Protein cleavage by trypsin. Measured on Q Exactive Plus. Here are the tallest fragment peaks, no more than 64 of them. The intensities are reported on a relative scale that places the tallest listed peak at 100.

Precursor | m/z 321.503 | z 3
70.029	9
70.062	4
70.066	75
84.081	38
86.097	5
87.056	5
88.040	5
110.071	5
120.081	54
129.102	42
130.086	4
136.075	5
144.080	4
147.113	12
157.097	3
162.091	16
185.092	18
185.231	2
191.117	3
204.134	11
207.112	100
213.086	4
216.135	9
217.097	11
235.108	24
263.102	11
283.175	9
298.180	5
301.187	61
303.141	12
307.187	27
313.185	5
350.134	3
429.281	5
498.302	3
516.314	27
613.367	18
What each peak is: 147.113 is y1 +K, 204.134 is y2 +G, 301.187 is y3 +P, 429.281 is y4 +K, 516.314 is y5 +S, 613.367 is y6 +P, 307.187 is y6 2+, 235.108 is b2 +SF, 350.134 is b3 +D, 129.102 is y1-H2O, 130.086 is y1-NH3, 283.175 is y3-H2O, 498.302 is y5-H2O, 298.180 is y6-H2O 2+, 217.097 is b2-H2O, 207.112 is a2, 157.097 is internal PS-CO, 185.092 is internal PS, 213.086 is internal DP, 216.135 is internal SK, 263.102 is internal FD, 313.185 is internal PSK, 70.066 is imm. P, 84.081 is imm. K-NH3, 88.040 is imm. D, 120.081 is imm. F
Call: SFDPSKPGK (very high, 99%)
Modified residues: none; Chemical formula: C43H67N11O14; Intensity explained: 89%; Backbone bonds with an ion: 7 of 8; Neutral mass: 961.487 Da; Order taken from the database: S1-F2